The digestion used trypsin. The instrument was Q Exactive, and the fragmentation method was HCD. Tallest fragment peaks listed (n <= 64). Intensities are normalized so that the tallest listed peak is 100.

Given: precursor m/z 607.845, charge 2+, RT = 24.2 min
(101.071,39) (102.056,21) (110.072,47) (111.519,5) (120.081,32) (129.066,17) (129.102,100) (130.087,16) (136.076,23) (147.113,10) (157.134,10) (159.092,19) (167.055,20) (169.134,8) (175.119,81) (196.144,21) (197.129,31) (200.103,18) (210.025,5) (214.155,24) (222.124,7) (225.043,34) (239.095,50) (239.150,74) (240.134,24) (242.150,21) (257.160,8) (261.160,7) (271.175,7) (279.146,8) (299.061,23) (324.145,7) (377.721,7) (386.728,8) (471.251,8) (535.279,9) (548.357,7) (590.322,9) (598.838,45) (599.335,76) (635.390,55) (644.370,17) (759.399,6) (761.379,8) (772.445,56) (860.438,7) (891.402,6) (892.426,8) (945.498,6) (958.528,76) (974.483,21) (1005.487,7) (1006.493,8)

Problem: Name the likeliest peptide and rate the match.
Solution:
  QKWHSLFLR - secure, 99%

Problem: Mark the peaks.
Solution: {"y1": 175.12, "y7": 958.53, "precursor-NH3(2+)": 599.34, "b2-H2O": 239.15, "y6": 772.45, "y5": 635.39, "imm H": 110.07, "precursor-H2O(2+)": 598.84, "a1": 101.07, "imm F": 120.08, "b2-NH3": 240.13, "imm W": 159.09, "y6(2+)": 386.73, "y7-NH3(2+)": 471.25, "b2": 257.16, "y4": 548.36, "y6-H2O(2+)": 377.72, "int. LF": 261.16, "int. WH": 324.15, "y2-NH3": 271.18}

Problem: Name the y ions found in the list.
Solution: y1, y4, y5, y6 and y7.

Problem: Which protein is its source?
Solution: 3'-5' RNA helicase YTHDC2 (YTHDC2, Q9H6S0), residues 1128 to 1136.